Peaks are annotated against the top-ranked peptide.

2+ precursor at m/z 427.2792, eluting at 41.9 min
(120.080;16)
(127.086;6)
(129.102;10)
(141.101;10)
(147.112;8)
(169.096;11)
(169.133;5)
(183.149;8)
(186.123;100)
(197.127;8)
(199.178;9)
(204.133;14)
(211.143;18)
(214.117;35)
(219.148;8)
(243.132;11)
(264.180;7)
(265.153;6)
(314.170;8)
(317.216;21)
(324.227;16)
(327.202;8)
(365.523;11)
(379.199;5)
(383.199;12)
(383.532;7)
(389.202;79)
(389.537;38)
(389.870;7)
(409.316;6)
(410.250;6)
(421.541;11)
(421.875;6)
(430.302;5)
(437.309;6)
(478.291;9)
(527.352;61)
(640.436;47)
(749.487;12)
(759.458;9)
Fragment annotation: {"129.102": "y1-H2O", "147.112": "y1", "183.149": "internal LP-CO", "186.123": "a2", "204.133": "y2", "211.143": "internal LP", "214.117": "b2", "264.180": "y5++", "317.216": "y3", "324.227": "internal LPL", "327.202": "b3", "430.302": "y4", "437.309": "internal LPLI", "527.352": "y5", "640.436": "y6"}
ID: NVLPLIGK
ID confidence: 99%
Molecular formula: C40H72N10O10; Mass error: +0.7 ppm; Explained intensity: 54%; Bonds covered: 6 of 7; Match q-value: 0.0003; Protein: RNA polymerase-associated protein CTR9 (ctr-9, Q03560); Location: 176-183; Protein's organism: Caenorhabditis elegans; Order not fixed by the main ion series: N1-V2

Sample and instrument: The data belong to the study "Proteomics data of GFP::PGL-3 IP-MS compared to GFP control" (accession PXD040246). Organism: Caenorhabditis elegans. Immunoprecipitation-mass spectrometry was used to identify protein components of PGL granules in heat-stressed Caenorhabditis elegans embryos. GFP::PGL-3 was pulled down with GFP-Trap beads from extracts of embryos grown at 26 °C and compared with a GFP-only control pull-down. Conditions of this sample: material: embryos; treatment: heat stress (26 °C); extract: GFP-Trap immunoprecipitation. For digestion, trypsin was used. Run on Orbitrap Exploris 480, fragmented with HCD.